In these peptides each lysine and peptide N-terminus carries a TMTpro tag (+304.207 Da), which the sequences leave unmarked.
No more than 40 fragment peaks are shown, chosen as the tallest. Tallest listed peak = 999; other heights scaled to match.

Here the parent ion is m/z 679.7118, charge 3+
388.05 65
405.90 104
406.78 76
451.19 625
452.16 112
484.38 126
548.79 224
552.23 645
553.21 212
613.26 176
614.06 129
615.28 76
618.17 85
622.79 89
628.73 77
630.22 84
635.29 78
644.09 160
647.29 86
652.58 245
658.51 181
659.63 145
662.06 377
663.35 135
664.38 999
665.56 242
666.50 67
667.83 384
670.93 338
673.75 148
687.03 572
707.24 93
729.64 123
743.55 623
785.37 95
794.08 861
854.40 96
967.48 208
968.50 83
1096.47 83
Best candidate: AYW(+15.99)LLEEM(+15.99)LTK [more likely than not, 70%]
Precursor neutral mass: 2036.114 Da
Peaks accounted for:
451.19  y1
452.16  y1 isotope
484.38  b5++
548.79  b6++
552.23  y2
553.21  y2 isotope
613.26  b7++
647.29  y3-H2O
673.75  prec-H2O+++
687.03  b8++
743.55  b9++
794.08  b10++
854.40  b4
967.48  b5
968.50  b5 isotope
1096.47  b6

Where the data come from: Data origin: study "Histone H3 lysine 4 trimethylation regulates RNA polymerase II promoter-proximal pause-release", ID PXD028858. Species: Mus musculus. The peptides result from digestion with trypsin. Acquisition: CID on Orbitrap Fusion Lumos. Fragment masses are of low resolution, good to about 0.5 m/z.